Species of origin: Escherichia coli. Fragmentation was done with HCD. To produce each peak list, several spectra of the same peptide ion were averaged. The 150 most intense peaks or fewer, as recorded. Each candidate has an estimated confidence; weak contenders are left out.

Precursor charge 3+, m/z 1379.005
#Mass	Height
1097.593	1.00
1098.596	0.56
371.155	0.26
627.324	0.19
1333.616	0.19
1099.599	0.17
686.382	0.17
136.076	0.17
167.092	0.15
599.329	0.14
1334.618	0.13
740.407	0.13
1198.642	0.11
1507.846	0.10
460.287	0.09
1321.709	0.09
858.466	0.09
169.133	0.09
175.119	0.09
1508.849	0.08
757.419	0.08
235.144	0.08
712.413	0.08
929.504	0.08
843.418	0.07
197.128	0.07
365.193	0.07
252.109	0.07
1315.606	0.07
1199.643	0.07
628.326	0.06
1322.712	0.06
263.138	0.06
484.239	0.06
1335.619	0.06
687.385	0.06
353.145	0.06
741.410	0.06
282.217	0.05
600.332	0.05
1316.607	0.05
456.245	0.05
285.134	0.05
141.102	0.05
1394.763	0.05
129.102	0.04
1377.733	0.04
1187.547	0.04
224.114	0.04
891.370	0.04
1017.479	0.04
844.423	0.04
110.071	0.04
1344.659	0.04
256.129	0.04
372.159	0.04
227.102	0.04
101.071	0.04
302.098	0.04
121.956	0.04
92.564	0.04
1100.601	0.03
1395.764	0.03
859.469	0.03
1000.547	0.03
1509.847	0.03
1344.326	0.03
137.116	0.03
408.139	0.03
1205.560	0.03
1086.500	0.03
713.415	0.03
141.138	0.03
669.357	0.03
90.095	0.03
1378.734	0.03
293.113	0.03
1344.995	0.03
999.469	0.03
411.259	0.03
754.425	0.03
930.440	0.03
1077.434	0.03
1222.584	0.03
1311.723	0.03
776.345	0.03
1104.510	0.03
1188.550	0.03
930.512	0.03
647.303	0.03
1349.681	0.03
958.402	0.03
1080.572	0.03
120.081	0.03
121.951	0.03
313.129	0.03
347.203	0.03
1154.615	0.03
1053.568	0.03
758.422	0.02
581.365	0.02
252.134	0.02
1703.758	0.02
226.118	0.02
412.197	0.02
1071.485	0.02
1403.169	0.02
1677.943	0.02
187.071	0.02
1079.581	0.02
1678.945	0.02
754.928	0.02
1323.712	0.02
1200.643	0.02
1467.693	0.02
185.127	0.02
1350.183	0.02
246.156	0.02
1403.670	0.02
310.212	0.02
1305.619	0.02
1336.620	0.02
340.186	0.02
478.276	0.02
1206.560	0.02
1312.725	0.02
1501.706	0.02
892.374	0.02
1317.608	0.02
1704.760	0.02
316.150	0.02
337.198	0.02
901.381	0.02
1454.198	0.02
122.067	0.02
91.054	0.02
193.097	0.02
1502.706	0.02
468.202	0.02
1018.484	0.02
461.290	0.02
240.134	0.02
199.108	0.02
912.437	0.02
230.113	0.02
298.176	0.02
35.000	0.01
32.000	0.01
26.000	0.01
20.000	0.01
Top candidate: YVIGHLC(+57.02)SSSTQPASDIYEDEGILMITPAATAPELTARG, 90%
Modifications: carbamidomethylation on C7; Formula: C179H284N46O62S2; Calculated monoisotopic mass: 4133.9926 Da; Protein: Leu/Ile/Val-binding protein (livJ, P0AD96); Order not shown by the fragments: Y1-V2, I3-C7, P13-A14, S15-D16, I17-T27, P28-G39
Peak labels: 101.071: imm. Q, 110.071: imm. H, 136.076: imm. Y, 235.144: a2, 263.138: b2, 843.418: b7, 844.423: b7 13C, 912.437: b8-H2O, 930.440: b8, 999.469: b9-H2O, 1017.479: b9, 1018.484: b9 13C, 1086.500: b10-H2O, 1104.510: b10, 1154.615: y12, 1187.547: b11-H2O, 1188.550: b11-H2O 13C, 1205.560: b11, 1206.560: b11 13C, 1305.619: a12, 1315.606: b12-H2O, 1316.607: b12-H2O 13C, 1317.608: b12-H2O 13C2, 1333.616: b12, 1334.618: b12 13C, 1335.619: b12 13C2, 1336.620: b12 13C3, 1501.706: b14, 1502.706: b14 13C, 1703.758: b16, 1704.760: b16 13C